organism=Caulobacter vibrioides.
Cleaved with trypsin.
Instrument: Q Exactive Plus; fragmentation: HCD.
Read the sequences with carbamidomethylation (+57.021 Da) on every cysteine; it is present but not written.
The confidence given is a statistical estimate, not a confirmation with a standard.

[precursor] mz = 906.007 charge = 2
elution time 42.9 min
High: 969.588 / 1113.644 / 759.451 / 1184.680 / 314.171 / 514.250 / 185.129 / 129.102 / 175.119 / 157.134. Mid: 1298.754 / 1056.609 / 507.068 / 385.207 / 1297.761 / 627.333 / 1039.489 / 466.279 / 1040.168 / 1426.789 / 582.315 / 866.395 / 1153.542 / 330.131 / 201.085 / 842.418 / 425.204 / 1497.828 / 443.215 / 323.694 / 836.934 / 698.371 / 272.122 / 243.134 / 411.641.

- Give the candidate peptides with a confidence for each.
  ALEAELAGSPIPPVYKR - 0.99

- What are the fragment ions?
  157.134 → a2
175.119 → y1
185.129 → b2
201.085 → int EA
243.134 → int LE
314.171 → b3
330.131 → int EAE
385.207 → b4
443.215 → int LEAE
466.279 → y3
514.250 → b5
627.333 → b6
698.371 → b7
759.451 → y6
842.418 → b9
969.588 → y8
1056.609 → y9
1113.644 → y10
1184.680 → y11
1297.761 → y12
1298.754 → y12 M+1
1497.828 → y14

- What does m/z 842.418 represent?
  At m/z 842.418: b9, corresponding to the first 9 residues (ALEAELAGS), charge 1+.